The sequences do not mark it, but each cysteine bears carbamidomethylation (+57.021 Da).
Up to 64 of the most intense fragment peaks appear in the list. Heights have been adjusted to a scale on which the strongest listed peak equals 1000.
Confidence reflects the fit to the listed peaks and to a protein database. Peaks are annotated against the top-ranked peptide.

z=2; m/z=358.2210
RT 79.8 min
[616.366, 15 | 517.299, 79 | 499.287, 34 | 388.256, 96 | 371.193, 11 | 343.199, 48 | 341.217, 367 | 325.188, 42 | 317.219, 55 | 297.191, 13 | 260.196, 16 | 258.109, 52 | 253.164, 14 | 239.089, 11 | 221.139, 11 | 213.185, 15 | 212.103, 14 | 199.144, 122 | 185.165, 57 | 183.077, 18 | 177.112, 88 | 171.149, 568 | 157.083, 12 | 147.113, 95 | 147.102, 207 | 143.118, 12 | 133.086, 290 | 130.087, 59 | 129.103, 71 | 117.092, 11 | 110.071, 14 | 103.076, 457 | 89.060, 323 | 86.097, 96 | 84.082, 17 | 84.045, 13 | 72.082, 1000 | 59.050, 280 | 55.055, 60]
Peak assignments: [(72.082, "imm. V"), (84.045, "imm. E-H2O"), (84.082, "imm. K-NH3"), (86.097, "imm. L/I"), (129.103, "y1-H2O"), (130.087, "y1-NH3"), (147.113, "y1"), (171.149, "a2"), (199.144, "b2"), (258.109, "internal EAG"), (260.196, "y2"), (317.219, "y3"), (371.193, "internal EAGI"), (388.256, "y4"), (499.287, "y5-H2O"), (517.299, "y5"), (616.366, "y6")]
Sequences that fit:
* VVEAGIK (confidence 0.99)
Mods: none | Chemical formula: C32H58N8O10 | Theoretical neutral mass: 714.4276 Da | Precursor error: -0.2 ppm | Explained intensity: 50% | Cleavages seen: 6 of 6 | From protein: Bifunctional DNA-directed RNA polymerase subunit beta-beta' (rpoBC, O25806) | Species: Helicobacter pylori | Precursor neutral mass: 714.427 Da | Residues the ladder does not order: none

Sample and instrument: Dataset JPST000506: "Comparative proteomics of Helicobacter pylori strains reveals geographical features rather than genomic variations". Experimental condition: organism: Helicobacter pylori. enzyme=trypsin.